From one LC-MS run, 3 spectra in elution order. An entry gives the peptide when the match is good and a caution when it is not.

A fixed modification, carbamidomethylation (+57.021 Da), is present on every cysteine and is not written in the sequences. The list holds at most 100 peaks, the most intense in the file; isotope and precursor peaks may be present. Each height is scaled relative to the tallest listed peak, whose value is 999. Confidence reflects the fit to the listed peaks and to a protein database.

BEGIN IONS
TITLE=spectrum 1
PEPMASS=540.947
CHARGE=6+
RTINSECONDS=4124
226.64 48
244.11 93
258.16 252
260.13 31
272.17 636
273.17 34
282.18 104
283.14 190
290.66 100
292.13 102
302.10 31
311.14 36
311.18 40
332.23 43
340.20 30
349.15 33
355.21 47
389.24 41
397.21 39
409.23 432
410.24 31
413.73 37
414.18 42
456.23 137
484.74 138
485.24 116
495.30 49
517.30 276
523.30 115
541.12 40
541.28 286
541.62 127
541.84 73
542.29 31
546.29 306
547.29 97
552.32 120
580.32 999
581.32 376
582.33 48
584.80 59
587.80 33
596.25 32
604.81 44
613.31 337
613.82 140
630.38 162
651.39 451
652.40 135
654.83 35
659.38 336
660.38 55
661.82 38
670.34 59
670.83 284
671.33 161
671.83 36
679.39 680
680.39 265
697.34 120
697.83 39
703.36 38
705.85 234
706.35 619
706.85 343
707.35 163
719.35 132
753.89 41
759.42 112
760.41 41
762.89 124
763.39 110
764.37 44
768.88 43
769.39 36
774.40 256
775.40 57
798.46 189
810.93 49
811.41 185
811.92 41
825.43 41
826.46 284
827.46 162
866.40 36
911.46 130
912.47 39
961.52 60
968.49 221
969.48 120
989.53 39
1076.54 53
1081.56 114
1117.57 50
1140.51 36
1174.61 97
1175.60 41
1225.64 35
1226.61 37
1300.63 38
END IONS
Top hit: none found
Measured neutral mass: 3239.638 Da

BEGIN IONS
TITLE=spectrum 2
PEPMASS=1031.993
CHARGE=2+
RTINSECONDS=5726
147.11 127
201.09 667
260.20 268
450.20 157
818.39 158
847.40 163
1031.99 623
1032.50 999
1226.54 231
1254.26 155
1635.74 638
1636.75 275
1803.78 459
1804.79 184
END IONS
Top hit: AEINPNVVGYSFTMEEIK and a sodium ion in place of a proton (+21.982 Da), position not fixed by the fragments, probability 40%
Measured neutral mass: 2061.971 Da
Ion assignments: 147.11 = y1+; 201.09 = b2+; 260.20 = y2+; 818.39 = y14++; 1031.99 = precursor++; 1032.50 = precursor++ iso1; 1226.54 = y10+; 1803.78 = b16+; 1804.79 = b16+ iso1

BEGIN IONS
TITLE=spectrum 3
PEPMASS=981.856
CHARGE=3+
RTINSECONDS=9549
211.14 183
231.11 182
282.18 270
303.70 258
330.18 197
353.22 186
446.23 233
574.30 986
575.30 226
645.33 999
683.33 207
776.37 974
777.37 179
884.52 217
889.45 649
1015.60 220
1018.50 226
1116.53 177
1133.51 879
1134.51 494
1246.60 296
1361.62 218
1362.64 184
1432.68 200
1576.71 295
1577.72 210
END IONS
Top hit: FTVLTAVGLLPIAASGADLDQ[Deamidated]LMAGAEAAR, probability 90%
Theoretical neutral mass: 2942.5423 Da
Bonds covered: 12 of 29
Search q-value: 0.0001
Protein: Glucose-6-phosphate isomerase (pgi, Q9X670)
Measured neutral mass: 2942.546 Da
Ion assignments: 211.14 = int LP; 231.11 = b2-H2O+; 282.18 = int PIA; 330.18 = b3-H2O+; 353.22 = int PIAA; 446.23 = y4+; 574.30 = y6+; 575.30 = y6+ iso1; 645.33 = y7+; 776.37 = y8+; 777.37 = y8+ iso1; 884.52 = b9-H2O+; 889.45 = y9+; 1015.60 = b10+; 1018.50 = y10+; 1133.51 = y11+; 1134.51 = y11+ iso1; 1246.60 = y12+; 1361.62 = y13+; 1432.68 = y14+; 1576.71 = y16+; 1577.72 = y16+ iso1

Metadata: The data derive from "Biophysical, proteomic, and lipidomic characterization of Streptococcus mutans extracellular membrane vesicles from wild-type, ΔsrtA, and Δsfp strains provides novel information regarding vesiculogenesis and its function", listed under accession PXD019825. Organism of origin: Streptococcus mutans serotype C. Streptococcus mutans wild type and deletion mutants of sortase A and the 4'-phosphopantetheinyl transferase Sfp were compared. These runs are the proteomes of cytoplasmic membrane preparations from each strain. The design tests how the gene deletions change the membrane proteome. Experimental condition: material: cytoplasmic membrane; medium: Terleckyj defined medium; genotype: srtA deletion. Peptides were generated by digestion with trypsin. Spectra from Q Exactive HF.